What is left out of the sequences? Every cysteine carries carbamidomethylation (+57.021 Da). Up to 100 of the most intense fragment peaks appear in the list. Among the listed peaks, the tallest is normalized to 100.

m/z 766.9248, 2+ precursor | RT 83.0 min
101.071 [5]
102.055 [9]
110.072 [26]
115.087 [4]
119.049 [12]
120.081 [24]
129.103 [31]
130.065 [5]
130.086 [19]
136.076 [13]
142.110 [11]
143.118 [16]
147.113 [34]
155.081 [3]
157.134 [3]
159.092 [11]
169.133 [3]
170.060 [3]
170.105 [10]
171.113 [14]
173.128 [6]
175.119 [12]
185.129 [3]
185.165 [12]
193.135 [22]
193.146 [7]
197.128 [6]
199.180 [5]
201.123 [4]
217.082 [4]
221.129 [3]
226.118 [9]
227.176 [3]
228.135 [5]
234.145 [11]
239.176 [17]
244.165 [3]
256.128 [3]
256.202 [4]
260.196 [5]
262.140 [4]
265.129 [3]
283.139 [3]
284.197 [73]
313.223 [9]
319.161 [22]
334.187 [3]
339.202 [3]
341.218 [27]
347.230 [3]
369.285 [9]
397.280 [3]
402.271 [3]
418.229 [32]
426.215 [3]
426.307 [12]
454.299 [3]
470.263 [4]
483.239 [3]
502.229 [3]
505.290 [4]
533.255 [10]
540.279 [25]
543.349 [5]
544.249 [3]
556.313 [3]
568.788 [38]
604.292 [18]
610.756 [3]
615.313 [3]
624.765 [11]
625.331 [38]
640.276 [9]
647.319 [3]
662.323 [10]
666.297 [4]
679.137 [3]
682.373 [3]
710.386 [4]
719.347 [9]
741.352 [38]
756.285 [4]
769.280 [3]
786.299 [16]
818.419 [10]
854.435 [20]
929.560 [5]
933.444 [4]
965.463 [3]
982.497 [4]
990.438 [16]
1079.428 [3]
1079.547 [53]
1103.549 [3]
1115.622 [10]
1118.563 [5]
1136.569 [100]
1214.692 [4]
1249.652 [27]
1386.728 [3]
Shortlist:
1. LGILGPQLHADVGDK	99%
Intensity explained: 67%; Bonds covered: 14 of 14; Source protein: Ceruloplasmin (CP, P00450); Location: 805-819; Organism: Homo sapiens; Measured neutral mass: 1531.835 Da
Peak identities:
imm. Q	101.071
imm. H	110.072
y1-H2O	129.103
y1-NH3	130.086
a2	143.118
y1	147.113
int. GP	155.081
b2	171.113
int. IL-CO	199.180
int. PQ	226.118
int. IL	227.176
a3	256.202
y2	262.140
int. GPQ	283.139
b3	284.197
y3	319.161
int. PQL	339.202
int. GILG	341.218
a4	369.285
b4	397.280
y4	418.229
a5	426.307
b5	454.299
y9-NH3++	483.239
y5	533.255
y10++	540.279
y11++	568.788
y6	604.292
y12++	625.331
int. PQLHAD	662.323
y14++	710.386
y7	741.352
y8	854.435
b9	929.560
y9-NH3	965.463
y9	982.497
y10	1079.547
b11	1115.622
y11-H2O	1118.563
y11	1136.569
b12	1214.692
y12	1249.652
b14	1386.728

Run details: Organism: Homo sapiens. Experimental condition: extract: depleted plasma, basic reversed-phase peptide fraction; fraction: 3. MS/MS fragmentation: HCD.